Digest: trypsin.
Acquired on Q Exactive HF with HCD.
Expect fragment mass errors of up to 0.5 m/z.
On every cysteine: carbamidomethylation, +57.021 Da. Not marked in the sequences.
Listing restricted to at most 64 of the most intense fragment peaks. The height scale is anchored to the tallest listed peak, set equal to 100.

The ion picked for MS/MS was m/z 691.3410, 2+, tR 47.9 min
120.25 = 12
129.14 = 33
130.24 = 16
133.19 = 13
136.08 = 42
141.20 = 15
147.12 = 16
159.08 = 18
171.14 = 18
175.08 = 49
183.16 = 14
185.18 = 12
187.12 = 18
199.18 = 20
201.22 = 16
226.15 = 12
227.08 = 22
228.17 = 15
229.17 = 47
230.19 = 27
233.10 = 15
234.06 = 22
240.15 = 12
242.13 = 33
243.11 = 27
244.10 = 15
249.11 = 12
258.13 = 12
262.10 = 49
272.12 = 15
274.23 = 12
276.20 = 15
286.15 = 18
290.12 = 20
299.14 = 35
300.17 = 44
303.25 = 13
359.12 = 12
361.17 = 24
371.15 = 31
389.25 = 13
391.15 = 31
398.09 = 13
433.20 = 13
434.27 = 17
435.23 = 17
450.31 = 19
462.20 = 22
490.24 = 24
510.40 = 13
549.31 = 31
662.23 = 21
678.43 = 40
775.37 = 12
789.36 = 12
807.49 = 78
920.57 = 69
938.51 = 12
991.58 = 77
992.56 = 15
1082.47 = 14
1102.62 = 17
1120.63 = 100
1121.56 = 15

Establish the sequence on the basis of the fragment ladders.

Given a precursor m/z of 691.3410 and a charge of 2+, the neutral mass equals 1380.667 Da.

y series from the C-terminal end, starting value H2O + H+ (19.018):
y1 175.08: +156.06 = R
y2 303.25: +128.17 = K/Q
y3 450.31: +147.06 = F
y4 549.31: +99.00 = V
y5 678.43: +129.12 = E
y6 807.49: +129.06 = E
y7 920.57: +113.08 = L/I
y8 991.58: +71.01 = A
y9 1120.63: +129.05 = E
From the end of the y ladder to the whole peptide (MH+): 261.04 = a mass that would fit C(+57.02) + T, or F + N, or M(+15.99) + N

b series (read from the N-terminus; start 1.007, a proton):
b2 262.10: +261.09 = a mass that would fit C(+57.02) + T, or F + N, or M(+15.99) + N
b3 391.15: +129.05 = E
b4 462.20: +71.05 = A

From these steps alone: [261.09 Da]EALEEVF(K/Q)R. Leu and Ile weigh the same, so both are written L.

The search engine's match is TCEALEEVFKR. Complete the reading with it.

- TC[Carbamidomethyl]: calculated 261.078, observed 261.09
Peptide mass: 1380.671 Da (calculated).

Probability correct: 99%
Assigned peaks: y1 175.08, y2 303.25, y3 450.31, y4 549.31, y5 678.43, y6 807.49, y7 920.57, y8 991.58, y9 1120.63, b2 262.10, b3 391.15, b4 462.20, y9-18 1102.62, a2 234.06, a4 434.27, imm. F 120.25, y8 isotope 992.56, y9 isotope 1121.56